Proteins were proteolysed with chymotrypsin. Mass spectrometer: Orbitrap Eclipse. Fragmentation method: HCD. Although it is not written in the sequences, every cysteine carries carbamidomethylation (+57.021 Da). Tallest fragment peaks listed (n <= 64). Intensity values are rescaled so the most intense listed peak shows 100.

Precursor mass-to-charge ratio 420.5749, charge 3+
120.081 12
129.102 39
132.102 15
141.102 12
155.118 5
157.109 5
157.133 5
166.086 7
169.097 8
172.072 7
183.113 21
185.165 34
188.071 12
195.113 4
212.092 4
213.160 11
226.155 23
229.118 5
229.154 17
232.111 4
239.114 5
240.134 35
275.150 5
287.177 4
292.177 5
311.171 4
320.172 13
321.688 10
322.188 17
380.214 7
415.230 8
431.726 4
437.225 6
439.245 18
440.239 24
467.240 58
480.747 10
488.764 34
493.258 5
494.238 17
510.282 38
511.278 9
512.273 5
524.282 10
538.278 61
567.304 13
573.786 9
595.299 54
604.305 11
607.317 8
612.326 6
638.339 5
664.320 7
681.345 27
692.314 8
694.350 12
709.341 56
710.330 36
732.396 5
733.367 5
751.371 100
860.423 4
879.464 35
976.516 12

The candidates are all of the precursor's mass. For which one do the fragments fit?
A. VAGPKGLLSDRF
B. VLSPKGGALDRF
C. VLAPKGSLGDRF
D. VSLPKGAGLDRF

C
Matched b and y ion counts: 2 for A, 5 for B, 12 for C and 3 for D.

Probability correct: 99%
Identified fragments: imm. F 120.08 | y1+ 166.09 | a2+ 185.17 | b2+ 213.16 | y2+ 322.19 | y8-NH3++ 431.73 | y8++ 440.24 | y9++ 488.76 | y4+ 494.24 | y10++ 524.28 | y5+ 607.32 | y6+ 694.35 | y7-H2O+ 733.37 | y7+ 751.37 | y8+ 879.46 | y9+ 976.52